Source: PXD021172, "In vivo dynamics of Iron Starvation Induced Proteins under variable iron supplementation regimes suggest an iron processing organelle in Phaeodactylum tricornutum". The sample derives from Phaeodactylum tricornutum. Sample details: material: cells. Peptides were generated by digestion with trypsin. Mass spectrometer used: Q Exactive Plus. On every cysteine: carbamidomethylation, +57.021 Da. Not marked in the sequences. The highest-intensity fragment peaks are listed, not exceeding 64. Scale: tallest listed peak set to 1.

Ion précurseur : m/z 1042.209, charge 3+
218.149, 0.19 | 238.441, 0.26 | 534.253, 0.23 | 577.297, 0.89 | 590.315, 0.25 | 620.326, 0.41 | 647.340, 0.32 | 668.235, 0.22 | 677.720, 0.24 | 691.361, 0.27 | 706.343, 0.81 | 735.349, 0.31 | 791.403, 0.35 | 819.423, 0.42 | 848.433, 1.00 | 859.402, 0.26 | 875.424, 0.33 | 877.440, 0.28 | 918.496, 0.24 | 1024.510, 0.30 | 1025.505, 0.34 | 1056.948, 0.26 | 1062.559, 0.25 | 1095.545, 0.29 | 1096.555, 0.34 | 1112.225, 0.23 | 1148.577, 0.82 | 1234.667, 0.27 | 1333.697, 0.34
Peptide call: EFSGLLNNPPPGLDELVALSNVLDSESVAK
Conf.: fairly confident, 90%
Also possible: none
Molecular formula: C138H222N34O48
Calculated monoisotopic mass: 3123.5976 Da
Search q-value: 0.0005
From protein: AAA+ ATPase domain-containing protein (PTTT1_LOCUS27488, A0A8J9T7K3)
Position in protein: 213-242
Precursor neutral mass: 3123.605 Da
Order taken from the database: E1-L5, P9-L19, S20-V22, S25-V28, A29-K30
Ions assigned:
y2: 218.149
y6: 620.326
y7: 735.349
y8: 848.433
y11: 1148.577
b5: 534.253
b6: 647.340
b8: 875.424
internal PPPGLD: 577.297